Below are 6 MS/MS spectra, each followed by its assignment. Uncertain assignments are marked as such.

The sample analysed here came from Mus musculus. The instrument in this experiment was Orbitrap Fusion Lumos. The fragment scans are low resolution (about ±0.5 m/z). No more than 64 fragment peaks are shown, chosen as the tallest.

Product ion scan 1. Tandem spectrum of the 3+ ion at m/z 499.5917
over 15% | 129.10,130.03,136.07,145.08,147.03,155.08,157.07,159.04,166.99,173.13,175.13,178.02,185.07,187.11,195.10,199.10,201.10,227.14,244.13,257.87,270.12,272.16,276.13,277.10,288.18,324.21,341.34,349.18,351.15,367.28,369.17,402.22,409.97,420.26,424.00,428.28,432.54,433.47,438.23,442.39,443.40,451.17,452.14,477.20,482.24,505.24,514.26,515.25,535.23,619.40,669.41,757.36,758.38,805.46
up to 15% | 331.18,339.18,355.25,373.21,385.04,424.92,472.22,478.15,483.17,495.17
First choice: SSILIKPSES[Phospho]VEK [moderate, 65%] / SSILIKPS[Phospho]ESVEK [very low, 30%]
Same sequence; the site is what is uncertain.
Protein: Leucine zipper protein 1 (Luzp1, Q8R4U7)
Fragment annotation under the best match: 129.10 [y1-H2O]; 147.03 [y1 or a2]; 157.07 [b2-H2O]; 175.13 [b2]; 270.12 [b3-H2O]; 276.13 [y2]; 288.18 [b3]; 428.28 [y7++]; 514.26 [b5]; 515.25 [b5 isotope]

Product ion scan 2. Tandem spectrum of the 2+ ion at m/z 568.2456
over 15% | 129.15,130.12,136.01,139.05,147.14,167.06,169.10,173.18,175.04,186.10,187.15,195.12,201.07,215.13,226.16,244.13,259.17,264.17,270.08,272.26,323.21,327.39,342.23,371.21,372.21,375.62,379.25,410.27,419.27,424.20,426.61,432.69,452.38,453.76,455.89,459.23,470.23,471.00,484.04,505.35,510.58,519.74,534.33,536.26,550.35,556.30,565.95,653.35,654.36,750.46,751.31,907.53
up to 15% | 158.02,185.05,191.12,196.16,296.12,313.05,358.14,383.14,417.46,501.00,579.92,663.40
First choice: MSS[Phospho]PPPSPQK [moderate, 65%] / MS[Phospho]SPPPSPQK [very low, 30%]
Same sequence; the site is what is uncertain.
Protein: Fibronectin type-III domain-containing protein 3A (Fndc3a, Q8BX90)
Fragment annotation under the best match: 129.15 [y1-H2O]; 147.14 [y1]; 191.12 [a2]; 201.07 [b2-H2O]; 327.39 [y6++]; 358.14 [a3]; 372.21 [y3]; 375.62 [y7++]; 410.27 [y8-H3PO4++]; 459.23 [y4]; 519.74 [prec-H3PO4++]; 556.30 [y5]; 653.35 [y6]; 654.36 [y6 isotope]; 750.46 [y7]; 751.31 [y7 isotope]

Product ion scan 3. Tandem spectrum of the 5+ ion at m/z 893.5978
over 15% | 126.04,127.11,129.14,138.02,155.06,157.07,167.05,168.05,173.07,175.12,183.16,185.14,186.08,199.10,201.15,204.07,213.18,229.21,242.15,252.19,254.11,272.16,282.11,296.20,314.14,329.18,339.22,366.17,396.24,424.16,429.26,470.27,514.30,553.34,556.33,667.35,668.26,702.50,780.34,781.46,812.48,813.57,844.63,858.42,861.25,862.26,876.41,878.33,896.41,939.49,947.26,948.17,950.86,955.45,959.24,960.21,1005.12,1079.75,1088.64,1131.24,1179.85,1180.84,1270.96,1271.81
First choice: unknown

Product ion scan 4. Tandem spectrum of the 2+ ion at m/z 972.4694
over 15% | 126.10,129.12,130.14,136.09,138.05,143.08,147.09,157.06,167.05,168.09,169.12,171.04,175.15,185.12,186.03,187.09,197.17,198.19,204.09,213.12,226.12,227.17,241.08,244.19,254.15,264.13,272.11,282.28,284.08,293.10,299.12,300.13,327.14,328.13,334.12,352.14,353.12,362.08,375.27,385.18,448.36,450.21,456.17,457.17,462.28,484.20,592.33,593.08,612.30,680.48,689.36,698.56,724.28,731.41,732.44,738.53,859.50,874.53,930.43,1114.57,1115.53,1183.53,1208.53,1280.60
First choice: unassigned

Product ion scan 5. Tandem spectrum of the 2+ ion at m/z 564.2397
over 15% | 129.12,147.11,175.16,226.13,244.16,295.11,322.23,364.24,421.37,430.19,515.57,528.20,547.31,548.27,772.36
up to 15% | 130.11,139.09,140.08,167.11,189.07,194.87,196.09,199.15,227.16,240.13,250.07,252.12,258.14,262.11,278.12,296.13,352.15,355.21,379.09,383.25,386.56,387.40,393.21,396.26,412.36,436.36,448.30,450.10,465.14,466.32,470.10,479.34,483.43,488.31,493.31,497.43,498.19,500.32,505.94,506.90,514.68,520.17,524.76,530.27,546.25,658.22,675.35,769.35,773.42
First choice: STS[Phospho]PQPSSTR [low, 55%] / TSS[Phospho]PQPSTSR [low, 40%]
Fragment annotation under the best match: 175.16 [y1]; 189.07 [b2]; 258.14 [b3-H3PO4 or y2-H2O]; 355.21 [b4-H3PO4]; 421.37 [y8-H3PO4++]; 450.10 [y4]; 515.57 [prec-H3PO4++]; 530.27 [y5-NH3]; 547.31 [y5]; 548.27 [y5 isotope]; 675.35 [y6]; 772.36 [y7]; 773.42 [y7 isotope]

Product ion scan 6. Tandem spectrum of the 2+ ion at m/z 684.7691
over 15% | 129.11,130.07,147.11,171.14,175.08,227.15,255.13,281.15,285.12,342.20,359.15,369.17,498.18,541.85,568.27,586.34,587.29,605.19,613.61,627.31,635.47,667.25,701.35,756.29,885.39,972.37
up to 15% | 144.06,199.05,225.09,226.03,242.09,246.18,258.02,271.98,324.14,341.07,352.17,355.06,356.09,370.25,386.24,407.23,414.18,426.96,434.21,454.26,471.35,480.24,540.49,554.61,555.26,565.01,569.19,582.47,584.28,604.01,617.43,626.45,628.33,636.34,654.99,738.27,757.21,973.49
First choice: TS[Phospho]QSEEEEPPR [low, 55%] / T[Phospho]SQSEEEEPPR [low, 40%]
Same sequence; the site is what is uncertain.
Protein: [F-actin]-monooxygenase MICAL3 (Mical3, Q8CJ19)
Fragment annotation under the best match: 175.08 [y1]; 255.13 [y2-NH3]; 352.17 [y3-NH3]; 369.17 [y3]; 370.25 [y3 isotope]; 480.24 [y4-H2O]; 498.18 [y4]; 627.31 [y5]; 628.33 [y5 isotope]; 635.47 [prec-H3PO4++]; 738.27 [y6-H2O]; 756.29 [y6]; 885.39 [y7]; 972.37 [y8]; 973.49 [y8 isotope]